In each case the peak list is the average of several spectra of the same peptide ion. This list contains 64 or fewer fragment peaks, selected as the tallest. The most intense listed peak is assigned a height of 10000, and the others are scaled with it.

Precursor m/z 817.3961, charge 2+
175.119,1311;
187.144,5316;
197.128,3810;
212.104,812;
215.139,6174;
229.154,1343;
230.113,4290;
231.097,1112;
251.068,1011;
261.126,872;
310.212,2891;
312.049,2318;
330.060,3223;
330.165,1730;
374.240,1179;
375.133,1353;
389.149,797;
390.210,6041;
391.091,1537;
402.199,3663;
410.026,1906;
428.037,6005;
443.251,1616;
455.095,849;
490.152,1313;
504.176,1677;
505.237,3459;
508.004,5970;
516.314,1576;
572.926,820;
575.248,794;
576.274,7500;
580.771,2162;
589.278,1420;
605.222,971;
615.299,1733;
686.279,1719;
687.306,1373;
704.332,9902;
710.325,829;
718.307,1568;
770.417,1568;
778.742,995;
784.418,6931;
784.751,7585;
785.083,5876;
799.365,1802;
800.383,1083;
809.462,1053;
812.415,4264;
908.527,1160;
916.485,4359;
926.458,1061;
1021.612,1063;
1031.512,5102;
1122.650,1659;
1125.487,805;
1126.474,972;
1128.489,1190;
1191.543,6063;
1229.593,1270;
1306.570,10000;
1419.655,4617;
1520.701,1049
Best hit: ITLDC(+57.02)DVLQADGGTR
Confidence: very strong
Lower-ranked matches: -
Mods: carbamidomethylation on C5 | Molecular formula: C66H112N20O26S | Explained intensity: 52% | Protein match: Truncated inactive ribonuclease PH (rph, P0CG19) | Organism: Escherichia coli | Order not fixed by the main ion series: V7-L8, G12-T14
Interpreted peaks:
175.119,1311 [y1];
187.144,5316 [a2];
197.128,3810 [b2-H2O];
212.104,812 [none];
215.139,6174 [b2];
229.154,1343 [none];
230.113,4290 [none];
231.097,1112 [none];
251.068,1011 [none];
261.126,872 [none];
310.212,2891 [b3-H2O];
312.049,2318 [none];
330.060,3223 [none];
330.165,1730 [internal TLD];
374.240,1179 [none];
375.133,1353 [internal C(+57.02)DV];
389.149,797 [internal LDC(+57.02)];
390.210,6041 [y4];
391.091,1537 [internal DC(+57.02)D];
402.199,3663 [none];
410.026,1906 [none];
428.037,6005 [none];
443.251,1616 [b4];
455.095,849 [none];
490.152,1313 [none];
504.176,1677 [internal LDC(+57.02)D];
505.237,3459 [y5];
508.004,5970 [none];
516.314,1576 [none];
572.926,820 [none];
575.248,794 [none];
576.274,7500 [y6];
580.771,2162 [none];
589.278,1420 [none];
605.222,971 [none];
615.299,1733 [none];
686.279,1719 [none];
687.306,1373 [y7-NH3];
704.332,9902 [y7];
710.325,829 [y13^2+];
718.307,1568 [b6];
770.417,1568 [none];
778.742,995 [none];
784.418,6931 [none];
784.751,7585 [none];
785.083,5876 [none];
799.365,1802 [b7-H2O];
800.383,1083 [y8-NH3];
809.462,1053 [none];
812.415,4264 [none];
908.527,1160 [none];
916.485,4359 [y9];
926.458,1061 [none];
1021.612,1063 [none];
1031.512,5102 [y10];
1122.650,1659 [none];
1125.487,805 [none];
1126.474,972 [none];
1128.489,1190 [none];
1191.543,6063 [y11];
1229.593,1270 [none];
1306.570,10000 [y12];
1419.655,4617 [y13];
1520.701,1049 [y14]

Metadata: Sample species: Escherichia coli. The experiment used HCD for fragmentation.